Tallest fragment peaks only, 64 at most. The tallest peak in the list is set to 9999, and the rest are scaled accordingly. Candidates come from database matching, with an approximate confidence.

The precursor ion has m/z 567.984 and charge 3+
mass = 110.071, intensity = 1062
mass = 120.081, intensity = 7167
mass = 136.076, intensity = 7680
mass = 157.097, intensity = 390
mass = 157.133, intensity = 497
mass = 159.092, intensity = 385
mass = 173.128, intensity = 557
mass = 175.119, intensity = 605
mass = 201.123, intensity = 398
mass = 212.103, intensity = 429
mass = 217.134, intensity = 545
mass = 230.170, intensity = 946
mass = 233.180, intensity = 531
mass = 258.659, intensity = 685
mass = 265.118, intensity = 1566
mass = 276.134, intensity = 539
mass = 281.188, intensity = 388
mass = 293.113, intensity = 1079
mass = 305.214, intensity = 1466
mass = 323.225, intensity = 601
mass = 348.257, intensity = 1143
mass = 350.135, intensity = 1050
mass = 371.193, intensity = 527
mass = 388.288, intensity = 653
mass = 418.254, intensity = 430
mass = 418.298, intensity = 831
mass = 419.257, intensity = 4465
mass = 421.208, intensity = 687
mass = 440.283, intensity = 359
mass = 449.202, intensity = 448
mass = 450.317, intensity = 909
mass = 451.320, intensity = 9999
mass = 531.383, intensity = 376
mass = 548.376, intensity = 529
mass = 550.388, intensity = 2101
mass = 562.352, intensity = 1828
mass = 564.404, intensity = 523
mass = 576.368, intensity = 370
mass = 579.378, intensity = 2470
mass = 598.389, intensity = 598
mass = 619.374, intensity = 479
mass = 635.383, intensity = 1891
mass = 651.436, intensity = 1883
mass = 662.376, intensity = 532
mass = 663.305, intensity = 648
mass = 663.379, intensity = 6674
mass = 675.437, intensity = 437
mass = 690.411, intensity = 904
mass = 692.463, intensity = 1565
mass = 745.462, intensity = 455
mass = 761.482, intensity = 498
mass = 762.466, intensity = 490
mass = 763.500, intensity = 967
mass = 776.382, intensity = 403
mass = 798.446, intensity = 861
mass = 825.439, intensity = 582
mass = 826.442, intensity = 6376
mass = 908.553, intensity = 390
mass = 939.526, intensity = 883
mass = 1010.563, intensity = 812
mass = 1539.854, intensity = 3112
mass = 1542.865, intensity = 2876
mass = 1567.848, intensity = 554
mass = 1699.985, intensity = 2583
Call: YEGVVDIFQTVK(+304.21)
Match confidence: confident
Modified residues: a TMTpro tag on K12 | Theoretical neutral mass: 1700.9310 Da | Explained intensity: 40% | Bond coverage: 7 of 11 | Neutral mass: 1700.930 Da
Annotated peaks:
120.081: imm(F)
136.076: imm(Y)
265.118: a2
293.113: b2
305.214: cleaved tag
350.135: b3
371.193: int. GVVD
421.208: a4
449.202: b4
451.320: y1
550.388: y2
651.436: y3
761.482: y4-18
762.466: y4-17
776.382: b7
908.553: y5-18

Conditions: Taxonomy: Rattus norvegicus. Experimental condition: material: hippocampus; time: aged (70 weeks old at start); tmt mix: ethanol gavage and water gavage rats; fraction: 24. Digestion: trypsin. Run on Q Exactive HF.